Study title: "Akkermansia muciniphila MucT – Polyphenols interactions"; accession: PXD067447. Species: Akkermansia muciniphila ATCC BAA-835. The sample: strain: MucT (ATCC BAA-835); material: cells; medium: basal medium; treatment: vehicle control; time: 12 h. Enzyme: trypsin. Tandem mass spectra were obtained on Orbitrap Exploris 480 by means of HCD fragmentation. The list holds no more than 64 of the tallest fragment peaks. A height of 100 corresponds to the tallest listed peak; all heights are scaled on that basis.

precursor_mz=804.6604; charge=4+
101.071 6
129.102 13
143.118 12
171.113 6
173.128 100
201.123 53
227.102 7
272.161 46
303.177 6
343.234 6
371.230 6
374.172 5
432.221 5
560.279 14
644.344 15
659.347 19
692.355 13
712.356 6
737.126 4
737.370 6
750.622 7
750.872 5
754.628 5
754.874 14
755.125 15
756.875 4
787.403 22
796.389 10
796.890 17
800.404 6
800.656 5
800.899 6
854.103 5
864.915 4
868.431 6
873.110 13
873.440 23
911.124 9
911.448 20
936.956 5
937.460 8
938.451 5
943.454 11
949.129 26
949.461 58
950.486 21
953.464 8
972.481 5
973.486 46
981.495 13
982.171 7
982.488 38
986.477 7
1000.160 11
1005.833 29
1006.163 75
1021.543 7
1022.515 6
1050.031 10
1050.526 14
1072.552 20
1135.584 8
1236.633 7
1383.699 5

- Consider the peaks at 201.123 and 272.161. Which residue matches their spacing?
  Subtraction gives 71.038, which matches the residue mass of alanine (A) (71.037).

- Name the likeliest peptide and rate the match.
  {"TVAVNNGPNHLHGGIQGFDSKVWQVQEAGR": "99%"}

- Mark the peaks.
  303.177  y3
432.221  y4
560.279  y5
659.347  y6
787.403  y7
973.486  y8
1072.552  y9
644.344  y11 2+
981.495  y18 2+
1050.031  y19 2+
854.103  y23 3+
873.110  y24 3+
911.124  y25 3+
949.129  y26 3+
1005.833  y28 3+
754.628  y28 4+
201.123  b2
272.161  b3
371.230  b4
986.477  b10-H2O
1236.633  b12-H2O
1383.699  b26-H2O 2+
173.128  a2
343.234  a4
800.404  parent-NH3 4+
143.118  int VA-CO
171.113  int VA
101.071  immonium Q
754.874  y28 4+ M+1
755.125  y28 4+ M+2
800.656  parent-NH3 4+ M+1
800.899  parent-NH3 4+ M+2
873.440  y24 3+ M+1
949.461  y26 3+ M+1
1006.163  y28 3+ M+1
1050.526  y19 2+ M+1